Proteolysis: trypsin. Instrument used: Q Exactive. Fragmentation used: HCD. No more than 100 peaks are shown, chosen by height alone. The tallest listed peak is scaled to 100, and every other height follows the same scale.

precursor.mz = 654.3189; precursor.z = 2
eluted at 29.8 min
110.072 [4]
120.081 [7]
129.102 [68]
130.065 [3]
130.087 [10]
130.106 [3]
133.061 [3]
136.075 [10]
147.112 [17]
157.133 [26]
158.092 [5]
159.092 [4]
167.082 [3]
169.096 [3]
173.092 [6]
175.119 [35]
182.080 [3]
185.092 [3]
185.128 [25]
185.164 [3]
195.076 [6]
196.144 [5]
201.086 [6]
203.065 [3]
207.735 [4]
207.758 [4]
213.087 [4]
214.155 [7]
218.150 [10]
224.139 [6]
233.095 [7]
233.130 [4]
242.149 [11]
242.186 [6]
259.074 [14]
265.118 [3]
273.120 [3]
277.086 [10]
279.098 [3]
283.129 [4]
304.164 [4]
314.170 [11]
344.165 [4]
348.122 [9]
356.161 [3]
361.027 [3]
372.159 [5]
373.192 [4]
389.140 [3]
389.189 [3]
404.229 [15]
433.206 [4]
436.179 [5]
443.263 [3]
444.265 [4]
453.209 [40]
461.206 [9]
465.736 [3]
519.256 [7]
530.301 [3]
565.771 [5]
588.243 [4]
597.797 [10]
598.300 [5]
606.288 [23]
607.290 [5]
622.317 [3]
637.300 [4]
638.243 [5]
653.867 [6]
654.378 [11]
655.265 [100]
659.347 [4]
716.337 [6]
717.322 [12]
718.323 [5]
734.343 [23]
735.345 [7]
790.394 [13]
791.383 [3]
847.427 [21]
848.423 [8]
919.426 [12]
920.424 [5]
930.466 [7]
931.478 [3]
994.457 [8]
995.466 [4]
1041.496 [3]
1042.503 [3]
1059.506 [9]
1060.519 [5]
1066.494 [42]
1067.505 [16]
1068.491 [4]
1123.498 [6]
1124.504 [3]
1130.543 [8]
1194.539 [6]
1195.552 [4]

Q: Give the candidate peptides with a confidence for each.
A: IAEM(+15.99)IQSDWAK (99%)

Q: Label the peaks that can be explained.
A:
129.102	y1-H2O
130.087	y1-NH3
130.106	y1-H2O 13C
147.112	y1
157.133	a2
159.092	imm W
185.128	b2
218.150	y2
314.170	b3
348.122	int. AEM(+15.99)
404.229	y3
461.206	b4
519.256	y4
606.288	y5
607.290	y5 13C
622.317	precursor-CH4SO 2+
716.337	y6-H2O
717.322	y6-NH3
718.323	y6-NH3 13C
734.343	y6
735.345	y6 13C
847.427	y7
848.423	y7 13C
930.466	y8-CH4SO
994.457	y8
995.466	y8 13C
1059.506	y9-CH4SO
1060.519	y9-CH4SO 13C
1123.498	y9
1124.504	y9 13C
1130.543	y10-CH4SO
1194.539	y10
1195.552	y10 13C

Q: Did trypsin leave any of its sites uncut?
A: No missed cleavages.

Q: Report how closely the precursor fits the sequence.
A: The error is +0.4 ppm relative to the theoretical m/z of 654.3186.

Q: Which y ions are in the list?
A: y1, y2, y3, y4, y5, y6, y7, y8, y9 and y10.

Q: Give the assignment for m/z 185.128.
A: The peak at m/z 185.128 belongs to b2, i.e. the first 2 residues (IA), charge 1+.